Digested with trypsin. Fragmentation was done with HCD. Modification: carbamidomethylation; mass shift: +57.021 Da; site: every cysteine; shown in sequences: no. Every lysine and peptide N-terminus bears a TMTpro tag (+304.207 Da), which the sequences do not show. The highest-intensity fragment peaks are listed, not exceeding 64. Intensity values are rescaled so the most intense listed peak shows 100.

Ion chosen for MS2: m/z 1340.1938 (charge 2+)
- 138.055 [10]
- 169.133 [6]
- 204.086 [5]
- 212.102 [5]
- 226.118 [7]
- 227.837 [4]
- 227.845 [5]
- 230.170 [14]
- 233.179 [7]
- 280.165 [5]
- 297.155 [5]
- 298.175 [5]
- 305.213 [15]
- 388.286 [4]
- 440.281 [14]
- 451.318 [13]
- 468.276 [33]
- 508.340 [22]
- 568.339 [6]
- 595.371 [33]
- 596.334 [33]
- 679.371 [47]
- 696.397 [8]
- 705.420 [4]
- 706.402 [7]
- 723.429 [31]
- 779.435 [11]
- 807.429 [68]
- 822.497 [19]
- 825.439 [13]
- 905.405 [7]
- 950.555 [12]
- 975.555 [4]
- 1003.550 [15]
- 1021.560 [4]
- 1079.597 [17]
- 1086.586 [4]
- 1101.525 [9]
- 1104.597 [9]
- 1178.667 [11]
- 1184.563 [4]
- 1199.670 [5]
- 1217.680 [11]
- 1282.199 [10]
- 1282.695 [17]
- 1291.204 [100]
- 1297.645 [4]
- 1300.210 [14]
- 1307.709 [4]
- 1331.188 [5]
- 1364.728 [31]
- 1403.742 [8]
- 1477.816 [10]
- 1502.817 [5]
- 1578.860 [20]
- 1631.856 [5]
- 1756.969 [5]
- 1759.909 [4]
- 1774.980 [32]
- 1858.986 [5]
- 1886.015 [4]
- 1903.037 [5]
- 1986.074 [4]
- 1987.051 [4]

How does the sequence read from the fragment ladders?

For precursor m/z 1340.1938 and charge 2+: neutral mass 2678.373 Da.

y series, C-terminal residue first, counted from water plus a proton (19.018):
y1 451.318: +432.300 = K(+304.21)
y2 508.340: +57.022 = G
y3 595.371: +87.031 = S
y4 723.429: +128.058 = Q
y5 822.497: +99.068 = V
y6 950.555: +128.058 = Q
y7 1079.597: +129.042 = E
y8 1178.667: +99.070 = V
y9 1307.709: +129.042 = E
y10 1364.728: +57.019 = G
y11 1477.816: +113.088 = L/I
y12 1578.860: +101.044 = T
y14 1774.980: +196.120 = a mass that would fit P + V
y15 1903.037: +128.057 = Q
MH+ - last y ion: 776.34 = an open gap

b series, read from the N-terminus, starting from a proton (1.007):
b1 468.276: +467.269 = Y with the terminal +304.21
b2 596.334: +128.058 = Q
b(n) 905.405: +309.071 = an open gap
b(n) 1101.525: +196.120 = a mass that would fit P + V

The complement of y 1903.037 lies 181.02 from b 596.334: T(+79.97)

The steps fix YQT[Phospho]Q[196.120]TLGEVEQVQSGK, where a mass stands for residues that they leave open. Each L may be isoleucine.

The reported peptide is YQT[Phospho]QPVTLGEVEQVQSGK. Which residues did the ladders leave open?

PV accounts for the 196.120 gap (calc. 196.121).
Peptide mass: 2678.381 Da (calculated).

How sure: high
Assigned peaks: y1 = 451.318, y2 = 508.340, y3 = 595.371, y4 = 723.429, y5 = 822.497, y6 = 950.555, y7 = 1079.597, y8 = 1178.667, y9 = 1307.709, y10 = 1364.728, y11 = 1477.816, y12 = 1578.860, y14 = 1774.980, y15 = 1903.037, b1 = 468.276, b2 = 596.334, b4 = 905.405, b6 = 1101.525, y4-H2O = 705.420, y4-NH3 = 706.402, y14-H2O = 1756.969, y15-NH3 = 1886.015, y16-H3PO4 = 1986.074, b3-H3PO4 = 679.371, b4-H3PO4 = 807.429, b6-H3PO4 = 1003.550, b7-H3PO4 = 1104.597, b7-H2O = 1184.563, b8-H3PO4 = 1217.680, b8-H2O = 1297.645, b10-H3PO4 = 1403.742, b11-H3PO4 = 1502.817, b12-H3PO4 = 1631.856, b13-H3PO4 = 1759.909, b14-H3PO4 = 1858.986, b15-H3PO4 = 1987.051, a1 = 440.281, a2 = 568.339, precursor-H3PO4 2+ = 1291.204, precursor-H2O 2+ = 1331.188, QP internal = 226.118, PVT-H2O internal = 280.165, PVT internal = 298.175, whole tag = 305.213